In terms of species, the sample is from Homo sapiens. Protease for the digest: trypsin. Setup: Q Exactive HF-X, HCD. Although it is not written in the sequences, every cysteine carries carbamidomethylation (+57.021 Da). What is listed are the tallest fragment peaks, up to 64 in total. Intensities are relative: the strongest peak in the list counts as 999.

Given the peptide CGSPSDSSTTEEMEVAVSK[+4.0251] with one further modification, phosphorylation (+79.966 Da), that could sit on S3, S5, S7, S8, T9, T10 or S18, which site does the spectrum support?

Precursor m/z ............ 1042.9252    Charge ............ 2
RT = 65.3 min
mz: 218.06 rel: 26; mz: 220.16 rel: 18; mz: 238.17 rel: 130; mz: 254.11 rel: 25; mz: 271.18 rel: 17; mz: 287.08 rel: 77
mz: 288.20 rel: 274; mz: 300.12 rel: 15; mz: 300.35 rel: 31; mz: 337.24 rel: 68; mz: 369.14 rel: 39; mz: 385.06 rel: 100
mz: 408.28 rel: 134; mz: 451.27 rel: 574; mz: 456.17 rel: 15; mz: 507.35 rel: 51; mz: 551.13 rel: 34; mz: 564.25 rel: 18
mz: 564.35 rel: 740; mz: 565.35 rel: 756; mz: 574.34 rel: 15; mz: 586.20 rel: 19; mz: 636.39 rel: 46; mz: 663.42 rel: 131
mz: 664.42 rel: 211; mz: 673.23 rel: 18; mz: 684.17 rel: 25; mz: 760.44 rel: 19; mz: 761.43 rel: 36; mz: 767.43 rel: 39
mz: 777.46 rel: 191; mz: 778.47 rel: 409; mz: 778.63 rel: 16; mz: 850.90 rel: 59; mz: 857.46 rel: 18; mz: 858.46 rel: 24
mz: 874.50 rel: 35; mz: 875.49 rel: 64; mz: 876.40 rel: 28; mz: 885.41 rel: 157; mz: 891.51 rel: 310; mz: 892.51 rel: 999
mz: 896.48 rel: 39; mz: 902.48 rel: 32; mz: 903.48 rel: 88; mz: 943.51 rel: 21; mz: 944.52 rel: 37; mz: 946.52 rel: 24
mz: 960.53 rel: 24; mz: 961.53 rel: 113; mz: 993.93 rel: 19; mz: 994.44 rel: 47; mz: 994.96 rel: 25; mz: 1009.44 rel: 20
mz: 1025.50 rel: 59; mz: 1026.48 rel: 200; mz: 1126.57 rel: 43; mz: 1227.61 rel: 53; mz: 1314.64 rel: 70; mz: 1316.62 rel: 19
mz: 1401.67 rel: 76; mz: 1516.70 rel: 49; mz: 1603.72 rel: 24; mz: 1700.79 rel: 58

S3 bears the modification, and the peptide is CGS[+79.9663]PSDSSTTEEMEVAVSK[+4.0251]. Compatible with b3+ at 385.06, y16++ at 850.90 and y16+ at 1700.79: S3. Not compatible: S5. The assignment to S3 agrees with b3+ at 385.06, y16++ at 850.90 and y13+ at 1401.67, while the assignment to S7 does not. Agreement with b3+ at 385.06, y12+ at 1314.64 and y13+ at 1401.67 is found for S3 but not for S8.

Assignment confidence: 99%
Interpreted peaks:
- 238.17: y2+
- 337.24: y3+
- 408.28: y4+
- 507.35: y5+
- 636.39: y6+
- 767.43: y7+
- 896.48: y8+
- 1126.57: y10+
- 1227.61: y11+
- 1314.64: y12+
- 1401.67: y13+
- 1516.70: y14+
- 1603.72: y15+
- 1700.79: y16+
- 850.90: y16++
- 218.06: b2+
- 385.06: b3+
- 684.17: b6+
- 220.16: y2-H2O+
- 885.41: y17-H3PO4++
- 287.08: b3-H3PO4+
- 551.13: b5-H2O+
- 586.20: b6-H3PO4+
- 673.23: b7-H3PO4+
- 993.93: precursor-H3PO4++
- 300.12: internal PSD